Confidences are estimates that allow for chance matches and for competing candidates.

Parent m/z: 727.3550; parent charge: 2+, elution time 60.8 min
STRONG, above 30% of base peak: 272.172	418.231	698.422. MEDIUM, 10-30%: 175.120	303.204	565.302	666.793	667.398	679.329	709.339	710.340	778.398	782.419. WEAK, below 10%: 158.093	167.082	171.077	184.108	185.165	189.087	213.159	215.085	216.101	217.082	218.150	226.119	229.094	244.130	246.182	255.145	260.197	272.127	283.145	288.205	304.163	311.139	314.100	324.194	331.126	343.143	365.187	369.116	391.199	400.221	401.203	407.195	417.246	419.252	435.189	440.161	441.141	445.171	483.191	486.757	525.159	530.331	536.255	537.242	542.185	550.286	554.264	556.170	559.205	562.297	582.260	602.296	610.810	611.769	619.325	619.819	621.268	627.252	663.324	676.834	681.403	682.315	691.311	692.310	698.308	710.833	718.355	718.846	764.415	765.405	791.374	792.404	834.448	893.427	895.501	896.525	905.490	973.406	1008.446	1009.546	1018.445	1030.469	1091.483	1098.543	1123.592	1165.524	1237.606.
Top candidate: TN[Deamidated]NNNIDHLLER, fair; or TNN[Deamidated]NNIDHLLER, speculative
These differ only in where the modification sits.
Source protein: Enoyl reductase (ER) domain-containing protein (100101183, A0A8R2C9J6) | Position in protein: 229-240 | Organism: Bombyx mori | Observed mass: 1452.695 Da
Peak annotations under the best match: y1 (175.120), y6 (782.419), y5 (667.398), y3 (417.246), precursor-NH3++ (718.846), y7 (895.501), y8 (1009.546), y4 (530.331), y3-NH3 (400.221), b2 (217.082), y2 (304.163), y9 (1123.592), b5-NH3 (542.185), y10-NH3++ (610.810), precursor-H2O++ (718.355), y10++ (619.325), b3 (331.126), y1-NH3 (158.093), y9++ (562.297), b5 (559.205), y6-H2O (764.415), a2 (189.087), y11++ (676.834), b3-NH3 (314.100), b4 (445.171)

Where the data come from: The sample material stems from Bombyx mori. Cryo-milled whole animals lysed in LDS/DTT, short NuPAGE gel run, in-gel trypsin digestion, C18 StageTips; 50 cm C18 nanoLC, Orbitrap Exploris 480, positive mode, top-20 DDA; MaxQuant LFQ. enzyme=trypsin. Measured on Orbitrap Exploris 480 (HCD).